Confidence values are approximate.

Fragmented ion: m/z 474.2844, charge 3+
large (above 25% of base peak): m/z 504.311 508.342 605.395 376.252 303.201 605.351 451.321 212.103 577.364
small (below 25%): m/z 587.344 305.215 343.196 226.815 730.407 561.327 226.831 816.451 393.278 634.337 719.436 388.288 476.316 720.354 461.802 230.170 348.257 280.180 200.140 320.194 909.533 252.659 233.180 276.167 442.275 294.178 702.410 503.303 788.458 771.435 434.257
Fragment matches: y1 at 451.321 | y2 at 508.342 | y3 at 605.395 | y3^2+ at 303.201 | y4 at 719.436 | b1 at 376.252 | b2 at 504.311 | b4 at 702.410 | b5 at 816.451 | b3-18 at 587.344 | a1 at 348.257 | a2 at 476.316 | a3 at 577.364 | a5 at 788.458 | int PN at 212.103 | tag ion at 305.215
Assignment: (tmtpro)-AQTPNPGK(tmtpro) (0.99)
Elemental formula: C50[13C]14H107N13[15N]4O18; Precursor mass error: -1.2 ppm; Bonds covered: 6 of 7; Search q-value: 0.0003; Protein: Dihydroorotate dehydrogenase (quinone) (pyrD, Q6MPX3); Position in protein: 81-88; Taxon: Bdellovibrio bacteriovorus

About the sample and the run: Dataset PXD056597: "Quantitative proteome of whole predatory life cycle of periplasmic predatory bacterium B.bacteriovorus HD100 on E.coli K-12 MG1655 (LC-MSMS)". The biological source of the sample is Bdellovibrio bacteriovorus HD100. Sample conditions: strain: HD100 and K-12 MG1655; material: cell pellet; genotype: wild type; medium: Ca/HEPES buffer. The peptides come from proteins digested with trypsin. Instrument used: Orbitrap Fusion Lumos.